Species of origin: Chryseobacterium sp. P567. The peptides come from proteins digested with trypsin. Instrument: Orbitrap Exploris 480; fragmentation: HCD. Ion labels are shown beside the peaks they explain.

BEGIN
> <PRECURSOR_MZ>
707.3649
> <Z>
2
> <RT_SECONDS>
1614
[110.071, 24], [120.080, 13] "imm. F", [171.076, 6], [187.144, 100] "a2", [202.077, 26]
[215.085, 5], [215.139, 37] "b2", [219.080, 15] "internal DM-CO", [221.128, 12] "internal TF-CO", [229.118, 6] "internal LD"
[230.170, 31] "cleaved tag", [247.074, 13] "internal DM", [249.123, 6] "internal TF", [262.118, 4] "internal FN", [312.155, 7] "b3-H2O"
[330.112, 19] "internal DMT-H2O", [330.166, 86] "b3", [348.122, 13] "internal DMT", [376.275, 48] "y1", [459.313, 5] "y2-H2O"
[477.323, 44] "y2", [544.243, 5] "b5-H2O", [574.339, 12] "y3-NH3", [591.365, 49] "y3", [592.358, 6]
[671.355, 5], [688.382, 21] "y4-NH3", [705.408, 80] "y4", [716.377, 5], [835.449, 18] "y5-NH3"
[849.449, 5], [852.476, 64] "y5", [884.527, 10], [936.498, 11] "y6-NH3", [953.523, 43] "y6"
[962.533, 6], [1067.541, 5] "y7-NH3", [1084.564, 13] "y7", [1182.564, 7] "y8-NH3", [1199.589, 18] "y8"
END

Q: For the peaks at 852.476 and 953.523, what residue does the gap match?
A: The residue mass of threonine (T) is 101.048, which matches the gap of 101.047.

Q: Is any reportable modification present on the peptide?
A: Yes, the peptide has a TMT 6/10/11-plex tag on K10.

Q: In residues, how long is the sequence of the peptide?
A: The peptide has 10 residues.

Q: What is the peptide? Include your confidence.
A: TLDMTFNNTK(tmt)
Certainty: almost certain
Not ruled out: nothing close

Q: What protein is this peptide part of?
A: C-type lysozyme inhibitor domain-containing protein (EG352_10270, A0AAD1DWC0, Chryseobacterium indologenes), residues 65 to 74 (not unique: other genes encoding it, 1).

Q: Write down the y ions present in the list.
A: y1, y2, y3, y4, y5, y6, y7 and y8.

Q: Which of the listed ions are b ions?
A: b2 and b3.

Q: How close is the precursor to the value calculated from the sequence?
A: The calculated m/z equals 707.3659; accordingly, the error equals -1.4 ppm.